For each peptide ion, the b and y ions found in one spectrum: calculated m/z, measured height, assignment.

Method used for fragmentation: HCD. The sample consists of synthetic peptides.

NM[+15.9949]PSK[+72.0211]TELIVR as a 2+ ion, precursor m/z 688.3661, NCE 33
```
175.119, 120 y1
262.086, 276 b2
274.187, 48 y2
374.171, 6 b6 2+
387.271, 26 y3
465.785, 8 y7 2+
500.355, 50 y4
509.301, 8 y8 2+
557.827, 205 y9 2+
629.398, 47 y5
631.345, 16 y10 2+
730.446, 168 y6
930.562, 101 y7
1017.594, 130 y8
1114.647, 999 y9
1201.613, 19 b10
```

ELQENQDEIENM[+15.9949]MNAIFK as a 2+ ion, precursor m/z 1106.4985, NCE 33
```
147.113, 478 y1
243.134, 268 b2
294.181, 818 y2
371.193, 261 b3
407.265, 300 y3
478.302, 458 y4
592.345, 325 y5
870.421, 308 y7
984.464, 380 y8
1113.507, 999 y9
1226.591, 291 y10
1470.660, 279 y12
```

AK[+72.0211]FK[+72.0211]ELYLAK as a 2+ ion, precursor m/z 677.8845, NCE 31
```
147.113, 479 y1
218.150, 309 y2
272.160, 999 b2
331.234, 275 y3
419.229, 196 b3
431.239, 13 b6 2+
468.774, 34 y7 2+
494.297, 198 y4
542.308, 182 y8 2+
569.313, 18 b8 2+
607.381, 178 y5
642.366, 231 y9 2+
736.424, 262 y6
748.388, 33 b5
861.472, 53 b6
936.540, 427 y7
1024.535, 51 b7
1083.609, 890 y8
```

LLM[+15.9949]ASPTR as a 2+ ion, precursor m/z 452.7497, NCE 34
```
175.119, 495 y1
227.175, 215 b2
276.167, 25 y2
339.666, 83 y6 2+
373.219, 282 y3
374.211, 49 b3
396.208, 68 y7 2+
460.251, 366 y4
531.289, 999 y5
678.324, 677 y6
791.408, 69 y7
```

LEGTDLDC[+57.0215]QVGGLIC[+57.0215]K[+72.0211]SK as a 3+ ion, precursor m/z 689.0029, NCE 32
```
147.113, 442 y1
234.145, 573 y2
243.134, 830 b2
300.155, 230 b3
401.203, 166 b4
434.261, 394 y3
516.230, 578 b5
629.314, 317 b6
661.334, 284 y11 2+
707.376, 263 y5
744.341, 623 b7
775.389, 381 y13 2+
877.481, 136 y7
883.427, 28 y15 2+
934.503, 999 y8
976.459, 256 y17 2+
1032.430, 25 b9
1321.660, 14 y11
```

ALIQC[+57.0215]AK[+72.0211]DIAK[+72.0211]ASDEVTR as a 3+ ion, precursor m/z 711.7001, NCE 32
```
175.119, 255 y1
185.128, 257 b2
276.167, 116 y2
298.213, 116 b3
353.672, 5 y6 2+
375.235, 110 y3
426.271, 67 b4
486.745, 28 b8 2+
489.249, 147 y8 2+
504.278, 190 y4
524.767, 20 y9 2+
578.805, 8 b10 2+
586.302, 27 b5
619.305, 197 y5
678.863, 4 b11 2+
706.337, 651 y6
738.881, 6 y12 2+
757.898, 12 b13 2+
777.374, 999 y7
972.482, 31 b8
974.986, 5 y16 2+
977.490, 419 y8
1048.527, 308 y9
1085.566, 10 b9
1161.611, 15 y10
1276.638, 59 y11
1476.754, 2 y12
```

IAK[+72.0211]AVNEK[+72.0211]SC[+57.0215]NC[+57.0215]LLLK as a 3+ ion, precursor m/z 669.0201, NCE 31
```
147.113, 999 y1
185.128, 218 b2
243.686, 11 y4 2+
260.197, 361 y2
278.179, 14 b5 2+
335.200, 24 b6 2+
373.281, 298 y3
385.245, 464 b3
456.282, 771 b4
486.365, 66 y4
504.254, 14 y8 2+
555.350, 441 b5
604.312, 17 y9 2+
798.436, 421 b7
873.432, 13 b14 2+
998.552, 16 b8
1007.501, 16 y8
1085.584, 17 b9
1359.657, 42 b11
```

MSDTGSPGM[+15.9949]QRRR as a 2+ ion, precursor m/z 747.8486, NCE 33
```
175.119, 593 y1
219.080, 426 b2
334.107, 709 b3
435.154, 261 b4
530.775, 260 y9 2+
581.299, 100 y10 2+
682.328, 297 y12 2+
1060.543, 999 y9
1161.591, 463 y10
1320.578, 52 b12
1363.650, 324 y12
```

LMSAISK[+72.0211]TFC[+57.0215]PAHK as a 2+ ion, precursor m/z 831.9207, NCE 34
```
147.113, 144 y1
245.132, 478 b2
284.172, 398 y2
332.164, 300 b3
355.209, 54 y3
403.201, 268 b4
452.262, 999 y4
516.285, 42 b5
603.317, 41 b6
```

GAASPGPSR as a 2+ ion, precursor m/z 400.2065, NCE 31
```
129.066, 354 b2
175.119, 213 y1
200.103, 233 b3
257.143, 546 y5 2+
262.151, 25 y2
287.135, 168 b4
300.659, 82 y6 2+
336.177, 40 y7 2+
359.204, 74 y3
384.188, 49 b5
416.225, 282 y4
441.209, 25 b6
513.278, 999 y5
600.310, 251 y6
625.294, 6 b8
671.347, 183 y7
```

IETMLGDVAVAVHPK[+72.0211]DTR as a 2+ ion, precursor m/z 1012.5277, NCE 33
```
175.119, 110 y1
243.134, 329 b2
276.167, 684 y2
344.182, 555 b3
391.194, 57 y3
475.222, 173 b4
583.320, 44 y10 2+
588.306, 75 b5
591.310, 46 y4
688.362, 999 y5
718.878, 48 y13 2+
760.355, 112 b7
775.420, 29 y14 2+
825.421, 719 y6
859.423, 52 b8
891.464, 69 y16 2+
924.490, 389 y7
930.460, 83 b9
995.527, 911 y8
1094.595, 586 y9
1100.566, 33 b11
1165.632, 920 y10
1199.634, 31 b12
1264.701, 390 y11
1336.693, 79 b13
1379.728, 168 y12
1436.749, 982 y13
1549.833, 279 y14
1680.874, 56 y15
1748.889, 68 b16
1781.921, 32 y16
```